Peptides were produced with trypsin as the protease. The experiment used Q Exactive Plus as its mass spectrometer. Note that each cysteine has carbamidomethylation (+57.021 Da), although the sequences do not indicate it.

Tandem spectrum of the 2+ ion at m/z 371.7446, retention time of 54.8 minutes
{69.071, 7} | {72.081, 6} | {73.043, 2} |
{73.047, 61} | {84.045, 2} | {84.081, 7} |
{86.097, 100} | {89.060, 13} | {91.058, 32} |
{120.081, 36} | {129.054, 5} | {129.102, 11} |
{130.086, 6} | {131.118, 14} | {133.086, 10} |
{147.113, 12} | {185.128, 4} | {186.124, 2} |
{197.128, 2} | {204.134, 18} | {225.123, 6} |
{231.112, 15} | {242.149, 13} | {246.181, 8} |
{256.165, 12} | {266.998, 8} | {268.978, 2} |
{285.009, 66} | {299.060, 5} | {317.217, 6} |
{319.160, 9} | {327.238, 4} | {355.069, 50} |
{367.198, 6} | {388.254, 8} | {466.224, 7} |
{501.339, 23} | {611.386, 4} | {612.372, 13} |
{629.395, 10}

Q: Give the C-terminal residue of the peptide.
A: Lysine, K.

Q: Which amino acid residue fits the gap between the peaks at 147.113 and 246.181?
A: They sit 99.068 apart, and that matches valine (V) (residue mass 99.068).

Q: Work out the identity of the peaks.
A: 147.113 is y1 +K | 246.181 is y2 +V | 317.217 is y3 +A | 388.254 is y4 +A | 501.339 is y5 +L | 629.395 is y6 +Q | 242.149 is b2 +IQ | 129.102 is y1-H2O | 130.086 is y1-NH3 | 612.372 is y6-NH3 | 225.123 is b2-NH3 | 327.238 is a3 | 256.165 is internal-LAA | 72.081 is immonium V | 84.045 is immonium Q-NH3 | 84.081 is immonium K-NH3 | 86.097 is immonium L/I

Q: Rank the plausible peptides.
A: IQLAAVK, 99%

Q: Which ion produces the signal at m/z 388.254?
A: m/z 388.254: y4, the last 4 residues (AAVK), charge 1+.

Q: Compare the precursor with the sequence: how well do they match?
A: The calculated value is m/z 371.7447, and the resulting error is -0.3 ppm.

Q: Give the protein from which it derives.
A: Merozoite surface protein 1 (PBANKA_0831000, A0A509ALB2), residues 1546 to 1552.

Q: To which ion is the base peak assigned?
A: The peak at m/z 86.097 is assigned to immonium L/I, which represents the immonium ion of leucine or isoleucine.